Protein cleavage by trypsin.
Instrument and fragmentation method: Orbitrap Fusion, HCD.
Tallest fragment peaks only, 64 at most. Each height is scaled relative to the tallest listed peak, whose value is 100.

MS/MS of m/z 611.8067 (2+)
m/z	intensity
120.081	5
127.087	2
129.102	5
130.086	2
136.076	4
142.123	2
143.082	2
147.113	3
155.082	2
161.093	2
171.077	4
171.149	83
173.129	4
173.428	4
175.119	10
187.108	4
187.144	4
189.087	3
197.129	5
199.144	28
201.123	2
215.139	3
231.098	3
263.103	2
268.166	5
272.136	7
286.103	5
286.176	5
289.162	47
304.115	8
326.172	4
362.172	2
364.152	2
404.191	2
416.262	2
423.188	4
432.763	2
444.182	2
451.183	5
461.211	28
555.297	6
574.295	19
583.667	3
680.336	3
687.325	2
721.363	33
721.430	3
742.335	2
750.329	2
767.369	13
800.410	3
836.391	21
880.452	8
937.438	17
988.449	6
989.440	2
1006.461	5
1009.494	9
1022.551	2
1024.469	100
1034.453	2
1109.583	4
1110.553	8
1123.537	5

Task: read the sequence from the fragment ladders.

With m/z 611.8067 and charge 2+, the precursor has a neutral mass of 1221.599 Da.

y ions, from the C-terminus, starting at water plus a proton (19.018):
y1 175.119: +156.101 = R
y2 289.162: +114.043 = N
y3 404.191: +115.029 = D
y4 461.211: +57.020 = G
y5 574.295: +113.084 = L/I
y6 721.363: +147.068 = F
y7 836.391: +115.028 = D
y8 937.438: +101.047 = T
y9 1024.469: +87.031 = S
y10 1123.537: +99.068 = V
Remainder from the last y ion to MH+: 99.07 = V

Start at 1.007 (a proton) and follow the b series from the N-terminus:
b2 199.144: +198.137 = possibly V + V
b3 286.176: +87.032 = S

The spectrum is assigned to VVSTDFIGDNR, calculated mass 1221.599 Da. Note that the steps do not separate L from I.

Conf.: 99%
Ion assignments:
y1 175.119
y2 289.162
y3 404.191
y4 461.211
y5 574.295
y6 721.363
y7 836.391
y8 937.438
y9 1024.469
y10 1123.537
b2 199.144
b3 286.176
y2-NH3 272.136
y4-NH3 444.182
y9-H2O 1006.461
b3-H2O 268.166
a2 171.149
internal ST-CO 161.093
internal ST-H2O 171.077
internal VS 187.108
internal ST 189.087
internal DF 263.103
internal STD-H2O 286.103
internal STD 304.115
internal TDF 364.152
internal STDF 451.183
Imm-F 120.081